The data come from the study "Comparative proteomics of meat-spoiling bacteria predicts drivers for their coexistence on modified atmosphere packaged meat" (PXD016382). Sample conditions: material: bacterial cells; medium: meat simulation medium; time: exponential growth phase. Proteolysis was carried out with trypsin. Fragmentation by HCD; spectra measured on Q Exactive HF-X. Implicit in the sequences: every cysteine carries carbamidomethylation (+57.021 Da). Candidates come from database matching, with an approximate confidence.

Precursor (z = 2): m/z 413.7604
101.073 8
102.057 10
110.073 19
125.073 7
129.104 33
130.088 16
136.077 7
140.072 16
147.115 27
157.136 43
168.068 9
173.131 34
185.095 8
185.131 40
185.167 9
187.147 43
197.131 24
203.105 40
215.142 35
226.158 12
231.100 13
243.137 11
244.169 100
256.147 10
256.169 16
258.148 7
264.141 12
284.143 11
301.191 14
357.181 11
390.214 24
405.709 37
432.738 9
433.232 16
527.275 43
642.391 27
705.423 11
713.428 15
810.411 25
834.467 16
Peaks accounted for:
ion	m/z
y1 +K	147.115
y2 +P	244.169
y6	642.391
y7 +A	713.428
b2 +IA	185.131
b3 +A	256.169
y1-H2O	129.104
y1-NH3	130.088
y2-H2O	226.158
a2	157.136
Suggested sequence: IAAIVDPK (almost certain, 99%)
Precursor mass error: +12.4 ppm
Explained intensity: 38%
Backbone bonds with an ion: 5 of 7
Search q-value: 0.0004
Protein match: ABC transporter ATP-binding protein (RAK27_09340, A0AAW9K6I4)
Protein positions: 482-489
Protein's organism: Carnobacterium maltaromaticum
Observed mass: 825.506 Da